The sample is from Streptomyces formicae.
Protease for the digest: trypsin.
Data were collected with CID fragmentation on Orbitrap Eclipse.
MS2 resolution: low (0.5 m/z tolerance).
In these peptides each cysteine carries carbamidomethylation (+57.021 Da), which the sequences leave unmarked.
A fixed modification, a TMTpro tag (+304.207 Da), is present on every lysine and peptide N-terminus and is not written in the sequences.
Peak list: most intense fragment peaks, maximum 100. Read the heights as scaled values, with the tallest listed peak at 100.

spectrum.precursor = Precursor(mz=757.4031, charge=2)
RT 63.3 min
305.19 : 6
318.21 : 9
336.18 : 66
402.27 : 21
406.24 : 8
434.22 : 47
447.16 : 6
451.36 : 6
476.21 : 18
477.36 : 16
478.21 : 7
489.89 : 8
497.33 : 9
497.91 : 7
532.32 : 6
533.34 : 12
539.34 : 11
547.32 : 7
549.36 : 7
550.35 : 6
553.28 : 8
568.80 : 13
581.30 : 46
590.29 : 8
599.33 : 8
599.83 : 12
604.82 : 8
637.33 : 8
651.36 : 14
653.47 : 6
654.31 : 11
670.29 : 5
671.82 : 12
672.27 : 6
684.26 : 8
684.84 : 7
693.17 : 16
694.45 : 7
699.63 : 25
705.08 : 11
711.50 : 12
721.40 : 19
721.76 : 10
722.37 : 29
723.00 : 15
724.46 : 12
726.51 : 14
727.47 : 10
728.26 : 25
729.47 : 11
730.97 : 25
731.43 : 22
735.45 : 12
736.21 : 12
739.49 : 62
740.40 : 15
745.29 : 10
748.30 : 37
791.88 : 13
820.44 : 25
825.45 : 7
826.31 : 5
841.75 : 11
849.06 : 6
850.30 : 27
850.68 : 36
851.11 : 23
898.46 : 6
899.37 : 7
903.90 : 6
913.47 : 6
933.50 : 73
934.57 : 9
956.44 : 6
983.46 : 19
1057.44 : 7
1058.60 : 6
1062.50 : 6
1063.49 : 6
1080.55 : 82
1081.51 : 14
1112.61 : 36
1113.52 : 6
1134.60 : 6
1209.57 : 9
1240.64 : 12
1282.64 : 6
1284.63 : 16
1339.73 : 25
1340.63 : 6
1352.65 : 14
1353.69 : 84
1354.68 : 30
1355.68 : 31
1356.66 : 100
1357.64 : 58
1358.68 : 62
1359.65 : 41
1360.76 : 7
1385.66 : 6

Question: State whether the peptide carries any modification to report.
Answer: Negative.

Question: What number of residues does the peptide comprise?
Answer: The peptide is 10 residues long.

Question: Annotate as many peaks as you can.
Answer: 402.27: y3 +QVR | 694.45: y5 +YE | 933.50: y8 +PAA | 1080.55: y9 +F | 434.22: b1 +E | 581.30: b2 +F | 820.44: b5 +PAA | 983.46: b6 +Y | 1112.61: b7 +E | 1240.64: b8 +Q | 1339.73: b9 +V | 1062.50: y9-H2O | 731.43: b4-H2O | 406.24: a1 | 553.28: a2 | 721.40: a4 | 748.30: precursor-H2O++ | 934.57: y8 M+1 | 1081.51: y9 M+1 | 1113.52: b7 M+1 | 1340.63: b9 M+1

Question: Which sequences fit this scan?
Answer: {"EFPAAYEQVR": 0.99}

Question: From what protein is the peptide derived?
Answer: site-specific DNA-methyltransferase (adenine-specific) (KY5_6035, A0A291QHY2), residues 1144 to 1153 (other genes whose proteins hold it: 1).